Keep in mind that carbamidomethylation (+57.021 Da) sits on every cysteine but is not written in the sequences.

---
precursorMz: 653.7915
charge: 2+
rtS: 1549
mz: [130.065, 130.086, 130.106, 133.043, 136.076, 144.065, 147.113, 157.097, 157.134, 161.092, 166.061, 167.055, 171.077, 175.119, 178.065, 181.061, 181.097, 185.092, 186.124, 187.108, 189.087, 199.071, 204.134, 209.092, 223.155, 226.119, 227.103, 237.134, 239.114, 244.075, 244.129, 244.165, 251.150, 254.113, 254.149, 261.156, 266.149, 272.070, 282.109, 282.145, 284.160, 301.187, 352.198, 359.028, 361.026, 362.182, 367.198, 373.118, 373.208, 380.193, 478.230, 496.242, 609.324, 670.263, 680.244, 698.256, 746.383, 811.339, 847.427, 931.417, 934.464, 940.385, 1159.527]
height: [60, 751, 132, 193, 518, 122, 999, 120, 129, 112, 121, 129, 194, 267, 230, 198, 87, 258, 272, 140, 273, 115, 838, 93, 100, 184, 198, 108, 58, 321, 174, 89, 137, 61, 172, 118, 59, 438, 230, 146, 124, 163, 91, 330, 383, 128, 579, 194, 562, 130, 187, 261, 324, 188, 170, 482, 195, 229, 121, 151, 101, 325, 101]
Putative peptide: [-17.0265]-QCTSTHLEYGK
Reliability: 0.99
Calculated mass: 1305.5660 Da; Error: +1.9 ppm; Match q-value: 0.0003
Matched peaks:
ion	m/z
y1	147.113
y2	204.134
y3	367.198
y4	496.242
y5	609.324
y6	746.383
y7	847.427
y8	934.464
b2	272.070
b3	373.118
b6	698.256
b7	811.339
b8	940.385
y1-NH3	130.086
y2-H2O	186.124
y2-NH3	187.108
y4-H2O	478.230
b6-H2O	680.244
a2	244.075
a6	670.263
int(TS-CO)	161.092
int(TS-H2O)	171.077
int(TS)	189.087
int(HL-CO)	223.155
int(TH)	239.114
int(HL)	251.150
int(THL)	352.198
int(HLE-H2O)	362.182
int(HLE)	380.193
immonium C(cam)	133.043
immonium Y	136.076

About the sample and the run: The material is from Equus caballus. The study profiles the equine synovial fluid proteome to find protein markers that separate septic from non-septic joint disease, and osteoarthritis from osteochondrosis. Synovial fluid from clinically diagnosed horses and from healthy abattoir joints was compared by label-free quantitative proteomics. The runs here cover the healthy, osteoarthritis and osteochondrosis groups. The sample: material: synovial fluid; health: healthy; collection: post mortem, abattoir; extract: ProteoMiner low-abundance protein enrichment, on-bead tryptic digest. Peptides were generated by digestion with trypsin. Spectrometer: Q Exactive.